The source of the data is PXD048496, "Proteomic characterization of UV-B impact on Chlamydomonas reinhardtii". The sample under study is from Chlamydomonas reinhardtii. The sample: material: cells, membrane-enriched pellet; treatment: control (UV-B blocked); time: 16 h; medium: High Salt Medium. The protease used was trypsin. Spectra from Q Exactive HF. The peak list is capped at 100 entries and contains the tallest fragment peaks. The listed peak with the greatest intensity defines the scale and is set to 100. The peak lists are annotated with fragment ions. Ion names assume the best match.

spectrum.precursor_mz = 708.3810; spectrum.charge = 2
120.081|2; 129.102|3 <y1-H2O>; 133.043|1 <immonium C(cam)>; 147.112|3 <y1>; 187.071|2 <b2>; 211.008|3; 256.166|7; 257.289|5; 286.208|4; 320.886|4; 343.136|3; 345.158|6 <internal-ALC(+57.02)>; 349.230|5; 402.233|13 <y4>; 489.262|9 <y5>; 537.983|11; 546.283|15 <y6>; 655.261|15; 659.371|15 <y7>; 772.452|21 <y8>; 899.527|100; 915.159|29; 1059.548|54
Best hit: DALC(+57.02)ALILGSPASK (prob. 99%)
Modifications: carbamidomethylation on C4 | Precursor error: -1.1 ppm | Matched intensity: 27% | Bonds covered: 7 of 13 | Protein: K Homology domain-containing protein (CHLRE_12g549700v5, A0A2K3D694) | Location: 201-214 | Stretches of unproven order: D1-A2, L3-L6, P11-S13